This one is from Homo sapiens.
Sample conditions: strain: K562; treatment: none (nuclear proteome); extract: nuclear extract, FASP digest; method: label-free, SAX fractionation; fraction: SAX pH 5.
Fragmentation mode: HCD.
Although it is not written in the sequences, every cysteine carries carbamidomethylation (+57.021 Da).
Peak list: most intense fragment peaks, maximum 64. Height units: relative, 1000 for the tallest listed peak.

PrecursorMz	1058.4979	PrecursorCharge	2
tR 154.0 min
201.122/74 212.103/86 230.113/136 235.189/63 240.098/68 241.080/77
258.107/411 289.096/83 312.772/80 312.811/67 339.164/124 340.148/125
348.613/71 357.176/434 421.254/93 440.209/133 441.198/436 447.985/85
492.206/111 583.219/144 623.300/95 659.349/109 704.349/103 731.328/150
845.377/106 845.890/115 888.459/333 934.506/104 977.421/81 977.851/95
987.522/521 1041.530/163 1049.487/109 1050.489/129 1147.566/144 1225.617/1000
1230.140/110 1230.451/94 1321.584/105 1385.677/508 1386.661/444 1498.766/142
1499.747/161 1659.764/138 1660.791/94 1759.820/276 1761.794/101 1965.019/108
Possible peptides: {"QEVTCLCPSPDGLHLAVGY": 0.90}
Mods: only the fixed ones
Precursor error: +2.2 ppm
Share of listed intensity explained: 50%
Protein: WD repeat-containing protein 3 (WDR3, Q9UNX4)
Residues: 66-84
Order not fixed by the main ion series: Q1-E2, T4-L6, P8-S9, P10-L13, H14-Y19
Identified fragments:
201.122/74 [int(VT)] 212.103/86 [n/a] 230.113/136 [a2] 235.189/63 [n/a] 240.098/68 [b2-H2O] 241.080/77 [b2-NH3]
258.107/411 [b2] 289.096/83 [n/a] 312.772/80 [n/a] 312.811/67 [n/a] 339.164/124 [b3-H2O] 340.148/125 [b3-NH3]
348.613/71 [n/a] 357.176/434 [b3] 421.254/93 [int(GLHL)] 440.209/133 [b4-H2O] 441.198/436 [b4-NH3] 447.985/85 [n/a]
492.206/111 [n/a] 583.219/144 [n/a] 623.300/95 [n/a] 659.349/109 [y6] 704.349/103 [n/a] 731.328/150 [b6]
845.377/106 [b15-H2O++] 845.890/115 [b15-NH3++] 888.459/333 [n/a] 934.506/104 [n/a] 977.421/81 [n/a] 977.851/95 [n/a]
987.522/521 [n/a] 1041.530/163 [y10] 1049.487/109 [precursor-H2O++] 1050.489/129 [n/a] 1147.566/144 [n/a] 1225.617/1000 [y12]
1230.140/110 [n/a] 1230.451/94 [n/a] 1321.584/105 [n/a] 1385.677/508 [n/a] 1386.661/444 [n/a] 1498.766/142 [n/a]
1499.747/161 [n/a] 1659.764/138 [n/a] 1660.791/94 [n/a] 1759.820/276 [y16] 1761.794/101 [b16-NH3] 1965.019/108 [n/a]